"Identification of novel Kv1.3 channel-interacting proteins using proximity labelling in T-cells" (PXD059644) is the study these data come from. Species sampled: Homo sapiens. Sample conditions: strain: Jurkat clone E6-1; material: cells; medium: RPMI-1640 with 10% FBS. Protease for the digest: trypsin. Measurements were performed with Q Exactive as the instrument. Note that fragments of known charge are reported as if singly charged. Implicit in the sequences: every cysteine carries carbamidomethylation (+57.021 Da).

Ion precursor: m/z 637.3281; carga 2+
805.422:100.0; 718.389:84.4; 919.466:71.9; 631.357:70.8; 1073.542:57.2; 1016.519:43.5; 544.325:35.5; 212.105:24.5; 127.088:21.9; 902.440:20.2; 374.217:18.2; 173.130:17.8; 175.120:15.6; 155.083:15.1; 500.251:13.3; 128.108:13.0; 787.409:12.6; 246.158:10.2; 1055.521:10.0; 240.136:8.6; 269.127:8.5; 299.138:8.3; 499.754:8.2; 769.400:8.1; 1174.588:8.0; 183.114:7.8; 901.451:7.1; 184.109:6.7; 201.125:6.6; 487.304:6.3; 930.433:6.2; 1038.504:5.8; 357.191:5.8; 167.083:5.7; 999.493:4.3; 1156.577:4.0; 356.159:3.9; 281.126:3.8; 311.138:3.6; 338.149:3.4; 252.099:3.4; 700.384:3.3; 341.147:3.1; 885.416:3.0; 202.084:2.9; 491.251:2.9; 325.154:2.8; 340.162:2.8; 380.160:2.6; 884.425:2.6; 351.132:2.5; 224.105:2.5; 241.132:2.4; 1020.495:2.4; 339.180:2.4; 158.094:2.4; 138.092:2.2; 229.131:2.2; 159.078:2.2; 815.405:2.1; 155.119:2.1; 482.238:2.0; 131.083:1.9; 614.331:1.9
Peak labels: 127.088 -> internal GP-CO | 131.083 -> internal TG-CO | 155.083 -> internal GP | 158.094 -> y1-NH3 | 159.078 -> internal TG | 173.130 -> a2 | 175.120 -> y1 | 183.114 -> b2-H2O | 184.109 -> internal PN-CO | 201.125 -> b2 | 202.084 -> internal NS | 212.105 -> internal PN | 229.131 -> y2-NH3 | 240.136 -> b3-H2O | 246.158 -> y2 | 269.127 -> internal GPN | 281.126 -> internal PNS-H2O | 299.138 -> internal PNS | 356.159 -> internal GPNS | 357.191 -> y3-NH3 | 374.217 -> y3 | 487.304 -> y4 | 499.754 -> y10-H2O²⁺ | 500.251 -> y10-NH3²⁺ | 544.325 -> y5 | 614.331 -> y6-NH3 | 631.357 -> y6 | 700.384 -> y7-H2O | 718.389 -> y7 | 787.409 -> y8-H2O | 805.422 -> y8 | 901.451 -> y9-H2O | 902.440 -> y9-NH3 | 919.466 -> y9 | 999.493 -> y10-NH3 | 1016.519 -> y10 | 1055.521 -> y11-H2O | 1073.542 -> y11 | 1156.577 -> y12-H2O | 1174.588 -> y12
Proposed peptide: VTGPNSSSGIQAR, 0.99
Modified residues: none
Elemental formula: C51H88N18O20
Error: -0.5 ppm
Explained intensity: 89%
Source protein: FYN-binding protein 1 (FYB1, O15117)
Position in protein: 23-35
Species: Homo sapiens
Measured neutral mass: 1272.642 Da